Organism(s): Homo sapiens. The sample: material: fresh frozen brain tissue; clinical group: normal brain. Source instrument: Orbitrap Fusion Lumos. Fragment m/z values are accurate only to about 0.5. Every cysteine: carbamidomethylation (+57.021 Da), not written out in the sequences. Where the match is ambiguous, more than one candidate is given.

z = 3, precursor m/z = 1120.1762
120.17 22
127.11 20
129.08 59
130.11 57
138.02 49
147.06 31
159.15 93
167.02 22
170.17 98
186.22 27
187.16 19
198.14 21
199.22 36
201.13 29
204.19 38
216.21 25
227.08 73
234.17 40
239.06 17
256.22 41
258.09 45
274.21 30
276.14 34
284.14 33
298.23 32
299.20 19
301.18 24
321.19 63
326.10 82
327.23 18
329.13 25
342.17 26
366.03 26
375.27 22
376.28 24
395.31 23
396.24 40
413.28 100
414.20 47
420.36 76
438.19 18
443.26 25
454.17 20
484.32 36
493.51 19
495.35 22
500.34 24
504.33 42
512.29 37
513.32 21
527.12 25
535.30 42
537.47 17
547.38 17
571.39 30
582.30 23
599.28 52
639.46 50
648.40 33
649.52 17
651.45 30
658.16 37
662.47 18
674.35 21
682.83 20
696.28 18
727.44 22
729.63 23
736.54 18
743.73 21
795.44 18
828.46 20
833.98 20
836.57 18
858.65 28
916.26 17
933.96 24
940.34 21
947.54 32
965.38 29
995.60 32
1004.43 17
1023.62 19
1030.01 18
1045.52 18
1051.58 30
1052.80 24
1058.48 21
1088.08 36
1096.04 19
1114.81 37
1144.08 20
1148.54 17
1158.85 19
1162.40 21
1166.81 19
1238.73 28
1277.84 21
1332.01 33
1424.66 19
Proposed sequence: WPEVSPEDTQSLSLSEES(+79.97)PSKETSLDVSSK
Confidence: possible
Competing matches: WPEVSPEDTQSLSLS(+79.97)EESPSKETSLDVSSK - unlikely; WPEVSPEDTQSLS(+79.97)LSEESPSKETSLDVSSK - unlikely
The peaks do not settle the modification site.
Organism: Homo sapiens; Precursor neutral mass: 3357.507 Da
Marked peaks (best match): y1-18 (129.08), y1 (147.06), immonium W (159.15), y2 (234.17), a2 (256.22), b2 (284.14), y3 (321.19), b3 (413.28), y4 (420.36), b4 (512.29), y5 (535.30), y10^2+ (547.38), b5 (599.28), y12^2+ (639.46), y6 (648.40), y6 iso1 (649.52), b6 (696.28), y8 (836.57), b8 (940.34), y9 (965.38), y18^2+ (995.60), y29^3+ (1058.48), b21-98^2+ (1148.54), y24^2+ (1332.01)